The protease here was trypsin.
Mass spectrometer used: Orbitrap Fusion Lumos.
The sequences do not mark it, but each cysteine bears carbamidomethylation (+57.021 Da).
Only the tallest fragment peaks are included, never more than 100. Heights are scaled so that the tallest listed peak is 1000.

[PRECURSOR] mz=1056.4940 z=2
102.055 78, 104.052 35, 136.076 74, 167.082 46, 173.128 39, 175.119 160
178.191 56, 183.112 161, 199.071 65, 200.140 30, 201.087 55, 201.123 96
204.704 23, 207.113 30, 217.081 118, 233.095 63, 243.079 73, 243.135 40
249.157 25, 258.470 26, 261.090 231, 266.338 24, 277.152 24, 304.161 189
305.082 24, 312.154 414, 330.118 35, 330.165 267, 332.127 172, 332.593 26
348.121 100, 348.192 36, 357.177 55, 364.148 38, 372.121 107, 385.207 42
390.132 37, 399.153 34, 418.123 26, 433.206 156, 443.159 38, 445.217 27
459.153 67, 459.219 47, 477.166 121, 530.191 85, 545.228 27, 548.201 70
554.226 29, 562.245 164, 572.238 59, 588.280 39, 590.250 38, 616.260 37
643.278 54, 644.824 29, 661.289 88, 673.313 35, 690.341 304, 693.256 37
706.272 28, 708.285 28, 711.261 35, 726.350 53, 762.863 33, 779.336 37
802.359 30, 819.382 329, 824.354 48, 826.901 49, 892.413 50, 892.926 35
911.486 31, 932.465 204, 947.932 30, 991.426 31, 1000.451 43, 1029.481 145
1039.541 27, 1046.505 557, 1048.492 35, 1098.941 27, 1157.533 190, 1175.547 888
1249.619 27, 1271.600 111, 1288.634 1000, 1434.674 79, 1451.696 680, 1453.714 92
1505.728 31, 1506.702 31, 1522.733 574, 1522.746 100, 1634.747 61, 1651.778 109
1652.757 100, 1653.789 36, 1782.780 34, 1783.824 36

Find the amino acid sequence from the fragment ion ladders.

For precursor m/z 1056.4940 and charge 2+: neutral mass 2110.973 Da.

y ladder as read from the C-terminus, with water plus a proton (19.018) as the base:
y1 175.119: +156.101 = R
y2 304.161: +129.042 = E
y3 433.206: +129.045 = E
y4 562.245: +129.039 = E
y5 690.341: +128.096 = K
y6 819.382: +129.041 = E
y7 932.465: +113.083 = L/I
y8 1046.505: +114.040 = N
y9 1175.547: +129.042 = E
y10 1288.634: +113.087 = L/I
y11 1451.696: +163.062 = Y
y12 1522.733: +71.037 = A
y13 1651.778: +129.045 = E
Mass difference, last y ion to MH+: 460.20 = an open gap

b fragments, read from the N-terminus, starting with one proton (1.007):
b2 201.123: +200.116 = perhaps L/I + S, or T + V (order unknown)
b3 330.165: +129.042 = E
b5 590.250: +260.085 = perhaps E + M (order unknown)
b6 661.289: +71.039 = A
b7 824.354: +163.065 = Y

Given the precursor mass, the b ion at 330.165 and the y ion at 1651.778 break bonds that are 131.04 apart: M

From these steps alone: {200.116}EMEAYLENLEKEEER. Read L as L or I.

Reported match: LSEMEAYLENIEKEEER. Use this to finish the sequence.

LS weighs 200.116, for the gap of 200.116.
The peptide's calculated mass is 2110.973 Da.

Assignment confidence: high, 99%
Annotation: y1 = 175.119 | y2 = 304.161 | y3 = 433.206 | y4 = 562.245 | y5 = 690.341 | y6 = 819.382 | y7 = 932.465 | y8 = 1046.505 | y9 = 1175.547 | y9++ = 588.280 | y10 = 1288.634 | y10++ = 644.824 | y11 = 1451.696 | y11++ = 726.350 | y12 = 1522.733 | y13 = 1651.778 | b2 = 201.123 | b3 = 330.165 | b5 = 590.250 | b6 = 661.289 | b7 = 824.354 | y5-NH3 = 673.313 | y6-NH3 = 802.359 | y8-NH3 = 1029.481 | y9-H2O = 1157.533 | y10-NH3 = 1271.600 | y11-NH3 = 1434.674 | y13-NH3 = 1634.747 | b2-H2O = 183.112 | b3-H2O = 312.154 | b5-H2O = 572.238 | b6-H2O = 643.278 | a2 = 173.128 | int(SE-H2O) = 199.071 | int(EA) = 201.087 | int(SE) = 217.081 | int(EM-CO) = 233.095 | int(EM-H2O) = 243.079 | int(LE) = 243.135 | int(EM) = 261.090 | int(YL) = 277.152 | int(MEA) = 332.127 | int(SEM) = 348.121 | int(AYL) = 348.192 | int(LEN) = 357.177 | int(EAY) = 364.148 | int(EME-H2O) = 372.121 | int(EME) = 390.132 | int(SEME) = 477.166 | E immonium = 102.055 | M immonium = 104.052 | Y immonium = 136.076